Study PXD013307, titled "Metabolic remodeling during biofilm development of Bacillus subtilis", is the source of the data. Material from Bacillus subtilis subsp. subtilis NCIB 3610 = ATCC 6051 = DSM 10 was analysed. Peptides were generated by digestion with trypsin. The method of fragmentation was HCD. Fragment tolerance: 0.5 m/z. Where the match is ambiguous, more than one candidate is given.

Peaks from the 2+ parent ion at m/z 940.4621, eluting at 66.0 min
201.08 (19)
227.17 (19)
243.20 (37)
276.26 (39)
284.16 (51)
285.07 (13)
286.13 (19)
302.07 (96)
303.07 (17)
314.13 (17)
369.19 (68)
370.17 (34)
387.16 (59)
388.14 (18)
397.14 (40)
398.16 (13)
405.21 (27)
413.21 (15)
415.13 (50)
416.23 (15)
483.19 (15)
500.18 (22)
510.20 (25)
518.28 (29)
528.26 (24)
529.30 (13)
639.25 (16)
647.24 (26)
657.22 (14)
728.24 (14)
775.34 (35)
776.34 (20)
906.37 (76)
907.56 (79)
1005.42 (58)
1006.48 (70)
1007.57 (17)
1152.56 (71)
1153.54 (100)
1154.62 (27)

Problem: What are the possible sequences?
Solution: EGDILEAFVMQEIERT (prob. 99%)

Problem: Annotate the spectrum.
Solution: 302.07 (b3) | 906.37 (y7) | 1152.56 (y9) | 387.16 (a4 or y3-H2O) | 1005.42 (y8) | 284.16 (b3-H2O) | 415.13 (b4) | 397.14 (b4-H2O) | 276.26 (y2) | 775.34 (y6) | 518.28 (y4) | 405.21 (y3) | 647.24 (y5) | 510.20 (b5-H2O) | 528.26 (b5) | 500.18 (a5 or y4-H2O) | 776.34 (y6 iso1) | 639.25 (b6-H2O) | 416.23 (b4 iso1) | 657.22 (b6) | 728.24 (b7) | 398.16 (b4-H2O iso1)

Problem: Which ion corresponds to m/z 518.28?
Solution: m/z 518.28 represents y4, namely the last 4 residues (IERT), charge 1+.

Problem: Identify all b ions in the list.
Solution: b3, b4, b5, b6 and b7.

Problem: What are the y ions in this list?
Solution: y2, y3, y4, y5, y6, y7, y8 and y9.

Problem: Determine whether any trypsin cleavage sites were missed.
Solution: n = 1; after R15.